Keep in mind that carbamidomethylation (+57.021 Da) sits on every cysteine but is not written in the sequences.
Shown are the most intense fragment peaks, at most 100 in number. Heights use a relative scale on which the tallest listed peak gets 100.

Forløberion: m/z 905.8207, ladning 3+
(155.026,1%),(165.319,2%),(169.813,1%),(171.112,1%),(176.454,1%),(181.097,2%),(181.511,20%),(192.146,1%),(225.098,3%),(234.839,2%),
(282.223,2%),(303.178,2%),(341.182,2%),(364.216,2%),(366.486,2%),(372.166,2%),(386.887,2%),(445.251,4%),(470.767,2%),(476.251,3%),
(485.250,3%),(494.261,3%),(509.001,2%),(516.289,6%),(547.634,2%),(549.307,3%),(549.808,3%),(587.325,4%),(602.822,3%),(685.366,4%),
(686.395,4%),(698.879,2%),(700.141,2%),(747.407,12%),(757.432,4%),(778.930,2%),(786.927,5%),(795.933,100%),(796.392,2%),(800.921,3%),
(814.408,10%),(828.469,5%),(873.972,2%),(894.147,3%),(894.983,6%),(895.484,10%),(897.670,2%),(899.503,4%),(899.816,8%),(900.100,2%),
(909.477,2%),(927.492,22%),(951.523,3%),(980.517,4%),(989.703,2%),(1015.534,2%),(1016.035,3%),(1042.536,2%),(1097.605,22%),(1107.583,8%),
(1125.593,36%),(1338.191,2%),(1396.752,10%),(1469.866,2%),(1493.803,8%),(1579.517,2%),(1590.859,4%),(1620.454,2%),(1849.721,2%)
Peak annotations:
* 795.933 = y(18)++
* 1125.593 = b(10)
* 927.492 = b(8)
* 1097.605 = y(13)
* 747.407 = y(17)++
* 895.484 = y(20)++ iso1
* 1396.752 = y(16)
* 814.408 = b(7)
* 1493.803 = y(17)
* 1107.583 = b(10)-H2O
* 899.816 = precursor-H2O+++
* 516.289 = y(6)
* 894.983 = y(20)++
* 828.469 = y(10)
* 786.927 = y(18)-H2O++
* 445.251 = y(5)
* 686.395 = y(8)
* 685.366 = b(6)
* 899.503 = y(11)
* 1590.859 = y(18)
* 587.325 = y(7)
* 757.432 = y(9)
* 1016.035 = b(20)++ iso1
* 800.921 = b(15)-H2O++
* 549.808 = y(13)++ iso1
* 951.523 = y(21)++
* 549.307 = y(13)++
* 485.250 = b(4)
* 225.098 = b(2)
* 602.822 = b(11)-H2O++
* 494.261 = internal-PPPTT
* 796.392 = b(7)-H2O
* 1015.534 = b(20)++
* 698.879 = y(16)++
* 909.477 = b(8)-H2O
* 303.178 = y(3)
* 372.166 = b(3)
* 341.182 = internal-PTAA
* 171.112 = internal-AV
Suggested sequence: HSFITVELPTPPPTTPTAAAVAAAAAGR
ID confidence: 0.99
Close rivals: none
PTMs: none
Formula: C122H195N33O37
Precursor mass error: +0.4 ppm
Explained intensity: 81%
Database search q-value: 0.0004
Species: Chlamydomonas reinhardtii

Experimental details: The specimen is from Chlamydomonas reinhardtii. Sample details: strain: CC-4422 (dhc1b-3, mt+); genotype: dhc1b-3 temperature-sensitive dynein-2 heavy chain mutant; material: cilia; treatment: 34 °C for 10 hours, in situ DSSO cross-linking; medium: Tris-acetate-phosphate (TAP); extract: DSSO cross-linked peptides, size exclusion chromatography fraction; fraction: SEC A4. The proteins had been digested by trypsin. Instrument: Orbitrap Eclipse.